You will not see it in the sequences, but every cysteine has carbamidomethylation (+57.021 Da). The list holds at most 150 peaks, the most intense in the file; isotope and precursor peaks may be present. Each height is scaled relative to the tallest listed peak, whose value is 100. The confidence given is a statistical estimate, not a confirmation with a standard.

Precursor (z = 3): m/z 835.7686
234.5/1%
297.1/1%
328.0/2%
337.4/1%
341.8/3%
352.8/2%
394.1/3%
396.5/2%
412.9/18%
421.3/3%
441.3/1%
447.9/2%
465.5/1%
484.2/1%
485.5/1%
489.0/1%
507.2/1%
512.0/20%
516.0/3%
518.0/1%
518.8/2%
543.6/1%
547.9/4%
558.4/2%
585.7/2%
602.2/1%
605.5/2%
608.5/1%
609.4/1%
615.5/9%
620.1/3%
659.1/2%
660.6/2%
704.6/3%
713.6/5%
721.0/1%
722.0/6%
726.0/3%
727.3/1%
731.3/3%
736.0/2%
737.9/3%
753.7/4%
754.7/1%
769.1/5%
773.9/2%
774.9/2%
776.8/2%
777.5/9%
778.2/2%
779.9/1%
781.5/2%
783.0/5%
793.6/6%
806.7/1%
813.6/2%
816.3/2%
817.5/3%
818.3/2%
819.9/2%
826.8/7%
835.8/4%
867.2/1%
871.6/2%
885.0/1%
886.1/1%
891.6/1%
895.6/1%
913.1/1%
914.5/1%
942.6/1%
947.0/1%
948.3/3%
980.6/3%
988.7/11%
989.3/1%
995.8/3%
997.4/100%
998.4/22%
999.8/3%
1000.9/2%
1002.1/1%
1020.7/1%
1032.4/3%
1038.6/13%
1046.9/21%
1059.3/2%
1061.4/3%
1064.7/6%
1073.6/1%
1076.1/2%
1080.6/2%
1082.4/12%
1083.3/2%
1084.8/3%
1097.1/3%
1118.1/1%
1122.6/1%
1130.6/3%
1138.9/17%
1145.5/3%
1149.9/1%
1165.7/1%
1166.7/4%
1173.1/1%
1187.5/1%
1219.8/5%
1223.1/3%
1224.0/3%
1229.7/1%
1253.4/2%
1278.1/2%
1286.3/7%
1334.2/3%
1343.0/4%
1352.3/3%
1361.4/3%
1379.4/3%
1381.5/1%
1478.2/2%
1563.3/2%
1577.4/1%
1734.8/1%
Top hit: DILAVPYDTAQVGYNNGVVNNLR (confidence 0.99)
PTMs: none
Monoisotopic mass: 2504.2660 Da
Mass error: +7.2 ppm
Share of listed intensity explained: 39%
Protein match: Alpha-1,4 glucan phosphorylase (C8U37_105122, A0A2T5IN29)
Annotated peaks:
ion	m/z
b5	512.0
y5	615.5
y18-H2O^2+ or b9	988.7
y18^2+	997.4
y19^2+	1046.9
b10	1059.3
y20^2+	1082.4
y21^2+	1138.9
y10-NH3	1145.5

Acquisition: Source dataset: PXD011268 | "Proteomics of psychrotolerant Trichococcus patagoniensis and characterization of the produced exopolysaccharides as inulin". Sample source (organism): Trichococcus patagoniensis. Sample conditions: strain: DSM 18806T; material: cells; treatment: growth at 0 °C; extract: French press lysate, in-gel tryptic digest; fraction: gel slice a. The peptides result from digestion with trypsin. Spectra from LTQ Orbitrap, fragmentation method CID. MS2 resolution: low (0.5 m/z tolerance).